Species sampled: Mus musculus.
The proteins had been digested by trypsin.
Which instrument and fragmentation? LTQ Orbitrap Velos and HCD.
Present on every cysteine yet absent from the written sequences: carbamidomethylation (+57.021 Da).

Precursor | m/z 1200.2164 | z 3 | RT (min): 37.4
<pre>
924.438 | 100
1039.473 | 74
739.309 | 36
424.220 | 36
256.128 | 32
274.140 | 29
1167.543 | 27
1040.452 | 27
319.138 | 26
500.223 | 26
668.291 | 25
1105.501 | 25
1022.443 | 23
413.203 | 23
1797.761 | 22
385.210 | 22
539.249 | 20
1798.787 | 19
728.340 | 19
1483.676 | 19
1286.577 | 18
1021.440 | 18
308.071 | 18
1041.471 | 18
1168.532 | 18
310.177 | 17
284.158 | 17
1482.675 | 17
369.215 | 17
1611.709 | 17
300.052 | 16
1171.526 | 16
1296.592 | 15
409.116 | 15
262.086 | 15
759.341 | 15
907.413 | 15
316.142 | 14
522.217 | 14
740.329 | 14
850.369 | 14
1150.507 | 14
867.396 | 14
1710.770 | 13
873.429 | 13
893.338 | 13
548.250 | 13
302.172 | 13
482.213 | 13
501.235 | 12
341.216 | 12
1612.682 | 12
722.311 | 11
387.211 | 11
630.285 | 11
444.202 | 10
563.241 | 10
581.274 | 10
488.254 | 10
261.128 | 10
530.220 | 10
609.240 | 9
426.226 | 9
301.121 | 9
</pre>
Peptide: SVSLTCM[+15.9949]INGFYPSDISVEWEKN[+0.9840]GKAEDNYK
Confidence: probable
Modifications: oxidation on M7 and deamidation on N23 | Precursor mass error: -0.2 ppm | Bond coverage: 13 of 30 | Observed mass: 3597.627 Da
Fragment assignments:
256.128  b3-H2O
262.086  internal TC
274.140  b3
284.158  internal SLT-H2O
302.172  internal SLT
308.071  internal CM[+15.9949]
310.177  y2
319.138  internal NGF
369.215  b4-H2O
409.116  internal TCM[+15.9949]
413.203  internal PSDI
424.220  y3
522.217  y4-NH3
539.249  y4
630.285  b6-H2O
668.291  y5
722.311  y6-NH3
907.413  y8-NH3
924.438  y8
1021.440  y9-H2O
1022.443  y9-NH3
1039.473  y9
1105.501  y19++
1167.543  y10
1296.592  y11
1482.675  y12
1483.676  y12 isotope
1611.709  y13
1710.770  y14